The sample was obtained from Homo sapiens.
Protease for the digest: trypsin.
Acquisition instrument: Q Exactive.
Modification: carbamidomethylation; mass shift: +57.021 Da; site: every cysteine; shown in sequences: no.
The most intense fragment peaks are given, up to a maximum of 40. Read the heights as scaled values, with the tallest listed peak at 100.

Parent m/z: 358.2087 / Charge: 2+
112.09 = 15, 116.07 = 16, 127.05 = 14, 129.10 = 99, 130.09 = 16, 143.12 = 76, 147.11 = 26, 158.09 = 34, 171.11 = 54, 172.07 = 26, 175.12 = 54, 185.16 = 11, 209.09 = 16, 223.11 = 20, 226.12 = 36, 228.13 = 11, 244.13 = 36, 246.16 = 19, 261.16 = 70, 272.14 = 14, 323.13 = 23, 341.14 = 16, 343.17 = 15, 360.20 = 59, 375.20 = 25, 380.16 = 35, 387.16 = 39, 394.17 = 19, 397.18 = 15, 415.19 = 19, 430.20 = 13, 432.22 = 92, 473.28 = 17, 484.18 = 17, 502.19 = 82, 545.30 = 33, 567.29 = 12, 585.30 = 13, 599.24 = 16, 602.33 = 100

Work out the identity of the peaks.
129.10: y1-H2O, 130.09: y1-NH3, 143.12: a2, 147.11: y1, 171.11: b2, 172.07: internal GN, 228.13: internal GLG, 244.13: y2-NH3, 261.16: y2, 375.20: y3, 415.19: y4-NH3, 432.22: y4, 545.30: y5, 585.30: y6-NH3, 602.33: y6

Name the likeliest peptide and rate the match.
LGLGNNK [confident]

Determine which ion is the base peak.
That's y6 at m/z 602.33, in other words the last 6 residues (GLGNNK), charge 1+.

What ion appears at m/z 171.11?
m/z: 171.11 | Ion: b2 | Description: the first 2 residues (LG), charge 1+

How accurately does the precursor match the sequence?
Calculation gives m/z 358.2085, hence an error of +0.6 ppm.